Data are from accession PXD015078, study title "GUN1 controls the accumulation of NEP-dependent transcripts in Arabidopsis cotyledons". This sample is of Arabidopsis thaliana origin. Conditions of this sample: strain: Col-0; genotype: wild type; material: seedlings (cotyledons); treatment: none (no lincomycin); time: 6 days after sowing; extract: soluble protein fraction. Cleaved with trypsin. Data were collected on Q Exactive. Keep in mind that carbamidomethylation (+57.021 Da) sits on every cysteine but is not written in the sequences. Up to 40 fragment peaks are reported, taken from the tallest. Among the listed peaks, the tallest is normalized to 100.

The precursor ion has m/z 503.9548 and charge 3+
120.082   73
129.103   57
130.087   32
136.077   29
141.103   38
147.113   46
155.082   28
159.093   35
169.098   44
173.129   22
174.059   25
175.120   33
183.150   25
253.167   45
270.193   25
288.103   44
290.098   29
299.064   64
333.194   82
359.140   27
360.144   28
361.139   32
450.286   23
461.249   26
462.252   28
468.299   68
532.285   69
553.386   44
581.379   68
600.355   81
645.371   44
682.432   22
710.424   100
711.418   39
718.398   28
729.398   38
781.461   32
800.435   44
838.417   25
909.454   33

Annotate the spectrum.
{"129.10": "y1-H2O", "130.09": "y1-NH3", "147.11": "y1", "155.08": "int(GP)", "159.09": "Imm-W", "175.12": "b3-H2O++", "253.17": "b2-NH3", "270.19": "b2", "333.19": "y2", "450.29": "b4-H2O", "468.30": "b4", "553.39": "a5", "581.38": "b5", "600.36": "y5", "682.43": "a6", "710.42": "b6", "729.40": "y6", "781.46": "b7", "800.44": "y7"}

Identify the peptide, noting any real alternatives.
IRPTLEAEGPIWK, 99%

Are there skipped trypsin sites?
Missed cleavages: none.

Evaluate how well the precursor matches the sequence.
By calculation the m/z is 503.9523, which means an error of +4.9 ppm.